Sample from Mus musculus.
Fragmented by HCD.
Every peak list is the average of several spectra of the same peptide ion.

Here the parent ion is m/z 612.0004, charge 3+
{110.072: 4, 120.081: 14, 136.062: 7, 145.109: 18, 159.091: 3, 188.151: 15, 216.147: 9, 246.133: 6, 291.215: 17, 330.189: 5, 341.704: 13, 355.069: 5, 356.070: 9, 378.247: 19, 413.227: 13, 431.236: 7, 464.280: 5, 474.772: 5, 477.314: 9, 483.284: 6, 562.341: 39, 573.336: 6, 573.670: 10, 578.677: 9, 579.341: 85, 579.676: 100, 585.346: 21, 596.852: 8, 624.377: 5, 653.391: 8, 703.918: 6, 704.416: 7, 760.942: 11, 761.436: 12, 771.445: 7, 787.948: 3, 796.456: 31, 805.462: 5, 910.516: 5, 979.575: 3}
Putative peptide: (itraq4)-ANTLS(ph)PVRFFVSK(itraq4), 99%
Calculated mass: 1832.9794 Da; Cleavages seen: 10 of 12; Organism: Mus musculus; Residues whose order the peaks leave open: L4-S5, P6-V7
Fragment matches:
120.081  imm F
145.109  cleaved tag
188.151  a1
216.147  b1
291.215  y1
330.189  b2
378.247  y2
413.227  b3-H2O
431.236  b3
464.280  y6++
477.314  y3
483.284  b8-H3PO4++
562.341  y8++
579.341  p-H3PO4+++
579.676  p-H3PO4+++ M+1
596.852  y9-H3PO4++
624.377  y4
653.391  y10-H3PO4++
703.918  y11-H3PO4++
704.416  y11-H3PO4++ M+1
760.942  y12-H3PO4++
761.436  y12-H3PO4++ M+1
771.445  y5
910.516  y6-NH3